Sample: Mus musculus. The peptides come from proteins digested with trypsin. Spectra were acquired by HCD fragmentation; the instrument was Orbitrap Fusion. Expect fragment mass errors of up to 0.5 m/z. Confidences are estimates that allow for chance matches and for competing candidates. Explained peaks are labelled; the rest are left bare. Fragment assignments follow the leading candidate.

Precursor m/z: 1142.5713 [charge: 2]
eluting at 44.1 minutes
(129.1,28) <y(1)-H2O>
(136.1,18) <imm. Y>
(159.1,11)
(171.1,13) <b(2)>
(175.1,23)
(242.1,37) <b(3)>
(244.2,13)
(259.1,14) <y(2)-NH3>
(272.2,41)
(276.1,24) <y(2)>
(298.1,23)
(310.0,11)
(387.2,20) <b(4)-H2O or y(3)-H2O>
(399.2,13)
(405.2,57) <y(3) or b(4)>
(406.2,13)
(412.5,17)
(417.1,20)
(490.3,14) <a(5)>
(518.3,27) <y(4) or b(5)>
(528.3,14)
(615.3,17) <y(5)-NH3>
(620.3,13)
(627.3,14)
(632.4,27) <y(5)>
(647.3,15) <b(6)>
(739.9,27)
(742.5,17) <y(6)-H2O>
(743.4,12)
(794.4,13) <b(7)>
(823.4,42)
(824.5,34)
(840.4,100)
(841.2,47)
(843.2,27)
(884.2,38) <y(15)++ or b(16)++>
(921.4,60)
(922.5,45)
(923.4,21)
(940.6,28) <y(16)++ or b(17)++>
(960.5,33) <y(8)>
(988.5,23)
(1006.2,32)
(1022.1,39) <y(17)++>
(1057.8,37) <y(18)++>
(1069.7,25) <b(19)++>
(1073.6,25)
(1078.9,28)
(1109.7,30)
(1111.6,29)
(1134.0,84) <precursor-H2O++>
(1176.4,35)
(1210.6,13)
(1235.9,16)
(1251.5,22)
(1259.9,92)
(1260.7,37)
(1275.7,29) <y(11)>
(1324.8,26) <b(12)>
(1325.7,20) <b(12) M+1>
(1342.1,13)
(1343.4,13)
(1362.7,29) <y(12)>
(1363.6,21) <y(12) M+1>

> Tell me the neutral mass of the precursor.
The neutral mass is 2283.128 Da, from (m/z − 1.00728) × 2.

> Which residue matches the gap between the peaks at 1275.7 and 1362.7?
Gap: 87.0 | Match: serine (S) | Residue mass: 87.0

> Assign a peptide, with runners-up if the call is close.
GIAYIEFKSEADAEKNLEEK
Confidence: 0.99

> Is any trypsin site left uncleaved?
Yes, 2: after K8 and K15.

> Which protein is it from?
Nucleolin (Ncl, P09405), residues 432 to 451.

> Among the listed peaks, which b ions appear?
b2, b3, b6, b7, b12 and b19.

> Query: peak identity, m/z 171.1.
Peak m/z 171.1 -> b(2): the first 2 residues (GI), charge 1+.